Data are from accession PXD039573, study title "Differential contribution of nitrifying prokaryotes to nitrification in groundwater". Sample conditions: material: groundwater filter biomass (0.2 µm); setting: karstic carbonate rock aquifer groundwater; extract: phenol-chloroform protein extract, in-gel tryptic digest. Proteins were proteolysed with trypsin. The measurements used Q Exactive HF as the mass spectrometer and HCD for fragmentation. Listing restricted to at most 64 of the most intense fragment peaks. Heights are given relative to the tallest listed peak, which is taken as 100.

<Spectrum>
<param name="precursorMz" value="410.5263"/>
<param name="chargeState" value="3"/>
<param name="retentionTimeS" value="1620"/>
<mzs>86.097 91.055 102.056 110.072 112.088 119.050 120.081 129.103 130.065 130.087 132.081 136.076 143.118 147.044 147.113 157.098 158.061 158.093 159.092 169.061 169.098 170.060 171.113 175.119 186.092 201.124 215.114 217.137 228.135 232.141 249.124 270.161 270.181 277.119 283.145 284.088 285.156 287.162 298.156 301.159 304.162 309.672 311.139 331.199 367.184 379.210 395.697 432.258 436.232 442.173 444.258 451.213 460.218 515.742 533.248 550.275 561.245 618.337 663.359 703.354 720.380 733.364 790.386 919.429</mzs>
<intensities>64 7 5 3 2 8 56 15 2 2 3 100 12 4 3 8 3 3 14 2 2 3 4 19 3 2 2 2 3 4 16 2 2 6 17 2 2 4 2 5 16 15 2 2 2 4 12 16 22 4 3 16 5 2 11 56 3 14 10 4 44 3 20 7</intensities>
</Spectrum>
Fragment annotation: [(175.12, "y1"), (304.16, "y2"), (432.26, "y3"), (618.34, "y4"), (309.67, "y4^2"), (733.36, "y5"), (367.18, "y5^2"), (790.39, "y6"), (395.70, "y6^2"), (919.43, "y7"), (460.22, "y7^2"), (311.14, "b2"), (158.09, "y1-17"), (301.16, "y4-17^2"), (451.21, "y7-18^2"), (283.15, "a2"), (249.12, "int(FE-28)"), (277.12, "int(FE)"), (102.06, "E immonium"), (112.09, "R-17 immonium"), (120.08, "F immonium"), (136.08, "Y immonium"), (159.09, "W immonium")]
Assignment: YFEGDWKER
Probability: 99%
Other contenders: -
Error: +4.7 ppm
Explained intensity: 53%
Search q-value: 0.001
Precursor neutral mass: 1228.557 Da
Residues the ladder does not order: Y1-F2